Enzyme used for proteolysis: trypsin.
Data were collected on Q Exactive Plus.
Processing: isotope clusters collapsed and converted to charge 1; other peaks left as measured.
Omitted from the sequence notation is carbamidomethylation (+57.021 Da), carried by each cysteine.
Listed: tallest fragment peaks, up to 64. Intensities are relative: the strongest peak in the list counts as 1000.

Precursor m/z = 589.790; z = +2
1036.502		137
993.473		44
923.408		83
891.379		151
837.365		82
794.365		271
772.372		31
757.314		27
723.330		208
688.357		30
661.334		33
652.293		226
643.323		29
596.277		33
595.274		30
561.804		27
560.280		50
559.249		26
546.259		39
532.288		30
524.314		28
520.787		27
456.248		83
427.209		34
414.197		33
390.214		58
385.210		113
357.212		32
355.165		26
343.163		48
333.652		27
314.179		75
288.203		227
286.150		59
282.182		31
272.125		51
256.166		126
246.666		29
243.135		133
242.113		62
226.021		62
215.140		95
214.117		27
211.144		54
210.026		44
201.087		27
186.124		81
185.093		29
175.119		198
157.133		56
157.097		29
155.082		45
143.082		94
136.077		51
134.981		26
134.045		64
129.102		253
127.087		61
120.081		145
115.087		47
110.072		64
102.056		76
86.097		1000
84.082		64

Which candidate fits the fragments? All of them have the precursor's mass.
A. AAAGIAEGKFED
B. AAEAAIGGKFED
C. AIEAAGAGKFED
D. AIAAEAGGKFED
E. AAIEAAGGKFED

E. Matched b and y fragment ions: 6 for A, 9 for B, 7 for C, 8 for D and 11 for E.

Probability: 0.99
Peak assignments:
y1 +D: 134.045
y5: 595.274
y6 +G: 652.293
y7 +A: 723.330
y8 +A: 794.365
y9 +E: 923.408
y10 +I: 1036.502
b2 +AA: 143.082
b3 +I: 256.166
b4 +E: 385.210
b5 +A: 456.248
a2: 115.087
a4: 357.212
int. GK: 186.124
int. EA: 201.087
int. IE-28: 215.140
int. IE: 243.135
int. EAA: 272.125
int. GGKF: 390.214
immonium K-17: 84.082
immonium L/I: 86.097
immonium E: 102.056
immonium F: 120.081